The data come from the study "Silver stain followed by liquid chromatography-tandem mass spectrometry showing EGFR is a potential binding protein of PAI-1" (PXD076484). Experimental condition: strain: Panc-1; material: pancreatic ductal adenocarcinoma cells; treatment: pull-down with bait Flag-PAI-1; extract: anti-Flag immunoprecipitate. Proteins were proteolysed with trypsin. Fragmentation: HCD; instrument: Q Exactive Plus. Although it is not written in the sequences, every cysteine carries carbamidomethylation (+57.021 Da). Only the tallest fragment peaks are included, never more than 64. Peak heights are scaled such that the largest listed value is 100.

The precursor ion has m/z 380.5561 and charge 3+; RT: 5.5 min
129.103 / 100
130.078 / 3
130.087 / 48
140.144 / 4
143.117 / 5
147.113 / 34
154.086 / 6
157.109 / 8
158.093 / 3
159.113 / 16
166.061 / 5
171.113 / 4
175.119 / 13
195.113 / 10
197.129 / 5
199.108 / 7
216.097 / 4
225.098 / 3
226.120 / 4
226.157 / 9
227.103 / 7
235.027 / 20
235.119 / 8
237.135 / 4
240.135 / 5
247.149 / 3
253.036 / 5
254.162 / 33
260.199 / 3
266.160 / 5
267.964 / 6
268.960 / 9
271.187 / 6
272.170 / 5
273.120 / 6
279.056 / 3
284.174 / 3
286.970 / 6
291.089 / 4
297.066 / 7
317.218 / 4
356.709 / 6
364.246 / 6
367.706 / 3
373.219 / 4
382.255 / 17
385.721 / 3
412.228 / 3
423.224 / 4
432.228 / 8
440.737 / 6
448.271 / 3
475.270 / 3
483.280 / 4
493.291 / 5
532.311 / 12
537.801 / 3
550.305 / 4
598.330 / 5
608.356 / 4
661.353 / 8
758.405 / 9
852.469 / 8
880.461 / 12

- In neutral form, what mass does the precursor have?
  The value is 1138.646 Da, the product of (m/z − 1.00728) and 3.

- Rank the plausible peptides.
  RPKPESQGIK (firm)

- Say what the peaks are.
  y1 (147.113); y2 (260.199); y3 (317.218); y3 2+ (159.113); y5 (532.311); y6 (661.353); y7 (758.405); b2 (254.162); b3 (382.255); b5 (608.356); b7 2+ (412.228); b8 (880.461); b8 2+ (440.737); y1-H2O (129.103); y1-NH3 (130.087); y9-H2O 2+ (483.280); b2-NH3 (237.135); b3-H2O (364.246); b8-NH3 2+ (432.228); a8 (852.469); int(SQG) (273.120)

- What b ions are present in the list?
  b2, b3, b5, b7 and b8.